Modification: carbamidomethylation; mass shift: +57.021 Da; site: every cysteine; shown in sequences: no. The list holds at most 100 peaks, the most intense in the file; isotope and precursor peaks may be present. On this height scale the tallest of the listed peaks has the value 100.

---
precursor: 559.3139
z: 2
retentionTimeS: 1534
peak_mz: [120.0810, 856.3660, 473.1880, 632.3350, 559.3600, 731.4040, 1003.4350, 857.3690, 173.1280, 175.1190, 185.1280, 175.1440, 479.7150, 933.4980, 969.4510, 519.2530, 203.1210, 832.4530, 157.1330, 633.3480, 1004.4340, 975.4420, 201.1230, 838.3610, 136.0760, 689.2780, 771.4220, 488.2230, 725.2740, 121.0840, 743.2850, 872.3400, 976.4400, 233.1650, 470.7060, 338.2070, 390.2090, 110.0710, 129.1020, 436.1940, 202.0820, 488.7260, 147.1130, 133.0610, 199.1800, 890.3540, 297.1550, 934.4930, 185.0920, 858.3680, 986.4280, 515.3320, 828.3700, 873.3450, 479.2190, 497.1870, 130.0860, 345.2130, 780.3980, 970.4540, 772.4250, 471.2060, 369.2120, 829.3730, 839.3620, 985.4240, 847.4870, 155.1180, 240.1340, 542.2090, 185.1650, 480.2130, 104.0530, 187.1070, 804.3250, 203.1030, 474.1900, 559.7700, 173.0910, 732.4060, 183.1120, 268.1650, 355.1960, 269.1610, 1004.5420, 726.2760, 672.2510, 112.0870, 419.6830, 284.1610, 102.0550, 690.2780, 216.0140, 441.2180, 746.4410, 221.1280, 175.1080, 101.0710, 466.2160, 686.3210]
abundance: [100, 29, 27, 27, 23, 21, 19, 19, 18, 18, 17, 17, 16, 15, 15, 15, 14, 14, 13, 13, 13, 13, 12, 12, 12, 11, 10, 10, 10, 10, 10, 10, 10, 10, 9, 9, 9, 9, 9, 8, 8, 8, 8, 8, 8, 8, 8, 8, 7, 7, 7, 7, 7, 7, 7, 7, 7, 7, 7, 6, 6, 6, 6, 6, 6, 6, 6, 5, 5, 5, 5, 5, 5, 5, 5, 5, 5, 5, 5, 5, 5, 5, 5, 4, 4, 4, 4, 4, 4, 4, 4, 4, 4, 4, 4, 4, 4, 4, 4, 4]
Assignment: LATTVLESQR
P(correct): 99%
PTMs: none; Formula: C47H84N14O17; Error: -0.6 ppm; Explained intensity: 19%; Bonds covered: 8 of 9; Source protein: Probable transcriptional regulatory protein (Possibly TetR-family) (Rv0144, P96821); Protein positions: 186-195; Cleavage: one end was not made by the enzyme; Order taken from the database: S8-Q9
Fragment annotation: 175.1190 -> y(1) | 390.2090 -> y(3) | 519.2530 -> y(4) | 632.3350 -> y(5) | 731.4040 -> y(6) | 832.4530 -> y(7) | 933.4980 -> y(8) | 1004.5420 -> y(9) | 185.1280 -> b(2) | 268.1650 -> b(3)-H2O | 369.2120 -> b(4)-H2O | 157.1330 -> a(2) | 101.0710 -> immonium Q | 102.0550 -> immonium E | 112.0870 -> immonium R-NH3 | 732.4060 -> y(6) M+1 | 934.4930 -> y(8) M+1

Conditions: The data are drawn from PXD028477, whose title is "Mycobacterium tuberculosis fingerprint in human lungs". Organisms in this study: Homo sapiens and Mycobacterium tuberculosis H37Rv. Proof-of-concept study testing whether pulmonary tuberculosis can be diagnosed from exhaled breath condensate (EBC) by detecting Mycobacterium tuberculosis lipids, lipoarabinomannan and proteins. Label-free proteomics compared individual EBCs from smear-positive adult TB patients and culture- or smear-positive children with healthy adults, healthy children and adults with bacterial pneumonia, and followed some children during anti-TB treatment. Conditions of this sample: material: exhaled breath condensate; extract: total protein, trypsin digest. enzyme=trypsin. Instrument: Q Exactive HF-X.